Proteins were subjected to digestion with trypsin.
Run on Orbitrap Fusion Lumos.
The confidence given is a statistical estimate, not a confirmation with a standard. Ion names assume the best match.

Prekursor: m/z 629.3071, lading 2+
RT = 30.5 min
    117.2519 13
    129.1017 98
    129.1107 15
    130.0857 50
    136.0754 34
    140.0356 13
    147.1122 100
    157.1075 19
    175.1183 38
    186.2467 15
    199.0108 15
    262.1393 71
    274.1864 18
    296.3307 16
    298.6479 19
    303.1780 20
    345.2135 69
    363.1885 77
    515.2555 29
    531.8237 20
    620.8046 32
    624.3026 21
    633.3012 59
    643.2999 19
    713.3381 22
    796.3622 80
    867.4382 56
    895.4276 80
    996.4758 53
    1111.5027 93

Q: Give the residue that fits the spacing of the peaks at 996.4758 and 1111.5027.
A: Gap 115.0269: aspartate (D), residue mass 115.0269.

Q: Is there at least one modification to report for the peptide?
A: Nope.

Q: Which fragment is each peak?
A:
147.11 → y1 +K
262.14 → y2 +D
363.19 → y3 +T
633.30 → b5
796.36 → b6 +Y
895.43 → b7 +V
996.48 → b8 +T
1111.50 → b9 +D
129.10 → y1-H2O
130.09 → y1-NH3
867.44 → a7
136.08 → Imm-Y

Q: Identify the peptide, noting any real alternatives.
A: RFEAEYVTDK [99%]

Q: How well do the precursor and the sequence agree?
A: theoretical_mz=629.3091; error=-3.2 ppm.

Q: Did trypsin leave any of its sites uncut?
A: Total missed: 1 (after R1).